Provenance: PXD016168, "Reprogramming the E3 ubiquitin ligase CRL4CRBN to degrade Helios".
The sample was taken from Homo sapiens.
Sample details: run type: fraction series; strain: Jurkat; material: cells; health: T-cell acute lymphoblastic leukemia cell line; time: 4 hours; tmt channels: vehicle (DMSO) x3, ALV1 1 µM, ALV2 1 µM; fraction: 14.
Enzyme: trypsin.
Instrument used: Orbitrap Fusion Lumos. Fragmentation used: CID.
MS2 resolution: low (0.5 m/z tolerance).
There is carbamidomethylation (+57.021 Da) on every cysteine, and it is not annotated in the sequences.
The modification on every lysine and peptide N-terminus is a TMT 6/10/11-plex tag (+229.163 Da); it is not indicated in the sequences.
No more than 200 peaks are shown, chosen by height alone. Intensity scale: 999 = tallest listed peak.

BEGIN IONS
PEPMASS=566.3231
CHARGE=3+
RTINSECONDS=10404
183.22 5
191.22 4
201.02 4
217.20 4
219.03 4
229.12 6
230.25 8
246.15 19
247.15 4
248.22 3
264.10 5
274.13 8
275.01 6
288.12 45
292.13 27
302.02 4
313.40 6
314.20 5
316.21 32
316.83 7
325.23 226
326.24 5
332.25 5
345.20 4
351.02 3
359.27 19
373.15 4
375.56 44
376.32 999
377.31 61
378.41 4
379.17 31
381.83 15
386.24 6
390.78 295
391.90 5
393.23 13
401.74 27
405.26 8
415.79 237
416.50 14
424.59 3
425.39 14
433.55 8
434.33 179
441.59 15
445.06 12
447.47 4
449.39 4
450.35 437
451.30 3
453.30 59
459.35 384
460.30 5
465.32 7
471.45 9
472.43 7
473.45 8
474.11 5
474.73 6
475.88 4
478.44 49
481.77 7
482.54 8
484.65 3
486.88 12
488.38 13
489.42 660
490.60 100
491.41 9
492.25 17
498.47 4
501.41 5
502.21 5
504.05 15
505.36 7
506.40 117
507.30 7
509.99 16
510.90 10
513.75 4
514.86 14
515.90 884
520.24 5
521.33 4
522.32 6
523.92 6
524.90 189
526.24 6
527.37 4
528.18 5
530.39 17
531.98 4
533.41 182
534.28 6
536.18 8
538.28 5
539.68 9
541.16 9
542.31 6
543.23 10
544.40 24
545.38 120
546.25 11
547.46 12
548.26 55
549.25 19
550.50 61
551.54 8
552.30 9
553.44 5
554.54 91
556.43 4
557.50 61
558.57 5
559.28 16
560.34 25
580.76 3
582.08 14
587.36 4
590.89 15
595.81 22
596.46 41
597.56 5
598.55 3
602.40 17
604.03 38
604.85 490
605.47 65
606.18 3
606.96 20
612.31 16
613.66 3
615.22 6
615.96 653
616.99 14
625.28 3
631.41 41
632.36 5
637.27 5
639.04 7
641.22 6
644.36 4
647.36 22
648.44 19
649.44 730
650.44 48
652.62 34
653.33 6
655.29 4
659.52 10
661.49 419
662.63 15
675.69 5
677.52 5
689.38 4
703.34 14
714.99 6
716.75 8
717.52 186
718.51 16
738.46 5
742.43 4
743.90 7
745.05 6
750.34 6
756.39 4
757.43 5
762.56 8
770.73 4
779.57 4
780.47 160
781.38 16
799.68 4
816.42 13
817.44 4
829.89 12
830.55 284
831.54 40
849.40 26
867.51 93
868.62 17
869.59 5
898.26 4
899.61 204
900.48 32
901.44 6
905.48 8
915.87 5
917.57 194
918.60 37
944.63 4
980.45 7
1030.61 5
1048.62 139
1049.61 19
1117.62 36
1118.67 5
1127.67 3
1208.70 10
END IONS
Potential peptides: {"YIPNISMCLK": "99%"}
Molecular formula: C71[13C]8H131N15[15N]2O19S2
Calculated monoisotopic mass: 1695.9458 Da
Precursor mass error: +1.0 ppm
Intensity explained: 74%
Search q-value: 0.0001
Source protein: Condensin-2 complex subunit D3 (NCAPD3, P42695)
Residues: 979-988
Protein's organism: Homo sapiens
Observed mass: 1695.947 Da
Fragment matches:
y3^2 325.23
y1 376.32
y1 isotope 377.31
y4^2 390.78
b5^2 415.79
y5^2 434.33
b6-18^2 450.35
b6^2 459.35
a2 478.44
y2 489.42
y2 isotope 490.60
b2 506.40
b2 isotope 507.30
b7-18^2 515.90
b7^2 524.90
b8-18^2 595.81
b8^2 604.85
y3-18 631.41
y3-18 isotope 632.36
y3 649.44
y3 isotope 650.44
b9^2 661.49
b4 717.52
b4 isotope 718.51
y4 780.47
y4 isotope 781.38
b5 830.55
b5 isotope 831.54
y5 867.51
y5 isotope 868.62
b6-18 899.61
b6-18 isotope 900.48
b6 917.57
b6 isotope 918.60
b7 1048.62
b7 isotope 1049.61